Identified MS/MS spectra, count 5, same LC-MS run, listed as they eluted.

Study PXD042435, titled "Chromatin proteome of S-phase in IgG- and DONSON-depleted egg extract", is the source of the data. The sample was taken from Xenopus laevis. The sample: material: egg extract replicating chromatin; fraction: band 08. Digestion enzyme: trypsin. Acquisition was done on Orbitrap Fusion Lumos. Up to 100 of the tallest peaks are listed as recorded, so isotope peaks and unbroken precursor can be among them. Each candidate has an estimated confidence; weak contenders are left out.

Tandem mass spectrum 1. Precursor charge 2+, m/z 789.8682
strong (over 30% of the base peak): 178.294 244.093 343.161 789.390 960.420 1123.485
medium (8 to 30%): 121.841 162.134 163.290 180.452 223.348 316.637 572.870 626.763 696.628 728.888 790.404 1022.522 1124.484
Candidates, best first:
1. DQVIYPDTQEDQK: 90%
Marked peaks: 244.093 -> b2, 1123.485 -> y9, 960.420 -> y8, 343.161 -> b3, 1124.484 -> y9 isotope

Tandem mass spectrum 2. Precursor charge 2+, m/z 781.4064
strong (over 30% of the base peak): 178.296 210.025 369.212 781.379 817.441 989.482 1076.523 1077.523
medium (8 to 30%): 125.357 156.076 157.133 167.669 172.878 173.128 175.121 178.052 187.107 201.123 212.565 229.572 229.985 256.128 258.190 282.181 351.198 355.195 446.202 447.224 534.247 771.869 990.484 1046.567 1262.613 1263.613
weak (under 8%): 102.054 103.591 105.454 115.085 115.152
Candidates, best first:
1. LSVSVSGDGLLSGNEK: 90%
Marked peaks: 1076.523 -> y11, 1077.523 -> y11 isotope, 989.482 -> y10, 817.441 -> y8, 369.212 -> b4-18, 282.181 -> b3-18, 534.247 -> y5, 201.123 -> b2, 1262.613 -> y13, 173.128 -> a2, 187.107 -> internal SV, 990.484 -> y10 isotope, 1263.613 -> y13 isotope, 447.224 -> y4, 102.054 -> imm(E)

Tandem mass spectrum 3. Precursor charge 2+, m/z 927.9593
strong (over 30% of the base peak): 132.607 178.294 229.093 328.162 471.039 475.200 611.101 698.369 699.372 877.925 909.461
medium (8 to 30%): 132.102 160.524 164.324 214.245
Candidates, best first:
1. NNVM(+15.99)IVC(+57.02)VPNPPIDEK: 90%
Marked peaks: 698.369 -> y6, 229.093 -> b2, 328.162 -> b3, 699.372 -> y6 isotope, 475.200 -> b4, 909.461 -> y8

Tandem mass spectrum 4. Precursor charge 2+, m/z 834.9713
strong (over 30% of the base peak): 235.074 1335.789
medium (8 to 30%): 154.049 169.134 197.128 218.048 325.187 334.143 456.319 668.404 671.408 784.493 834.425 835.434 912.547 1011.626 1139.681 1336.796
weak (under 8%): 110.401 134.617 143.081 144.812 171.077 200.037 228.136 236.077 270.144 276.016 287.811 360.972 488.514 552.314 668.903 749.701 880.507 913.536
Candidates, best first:
1. SM(+15.99)VPVQVQINTPVIK: 99%
Marked peaks: 235.074 -> b2, 1335.789 -> y12, 334.143 -> b3, 1336.796 -> y12 isotope, 456.319 -> y4, 1011.626 -> y9, 325.187 -> internal PVQ, 912.547 -> y8, 668.404 -> y12^2+, 1139.681 -> y10, 197.128 -> internal VP, 169.134 -> internal VP-28, 784.493 -> y7, 671.408 -> y6, 228.136 -> internal VQ, 552.314 -> internal PVQVQ, 668.903 -> y12^2+ isotope, 236.077 -> b2 isotope, 270.144 -> b3-64, 171.077 -> b2-64

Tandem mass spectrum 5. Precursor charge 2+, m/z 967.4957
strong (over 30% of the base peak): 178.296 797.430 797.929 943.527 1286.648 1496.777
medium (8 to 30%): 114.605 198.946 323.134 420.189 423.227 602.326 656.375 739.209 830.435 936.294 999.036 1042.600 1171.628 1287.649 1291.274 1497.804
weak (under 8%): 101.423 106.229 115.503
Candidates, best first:
1. EPNPPIDEVISSPGVVER: 90%
Marked peaks: 797.430 -> y15^2+, 797.929 -> y15^2+ isotope, 1286.648 -> y12, 943.527 -> y9, 1496.777 -> y14, 323.134 -> b3-18, 830.435 -> y8, 1287.649 -> y12 isotope, 656.375 -> y6, 1042.600 -> y10, 1171.628 -> y11, 420.189 -> b4-18, 423.227 -> internal PPID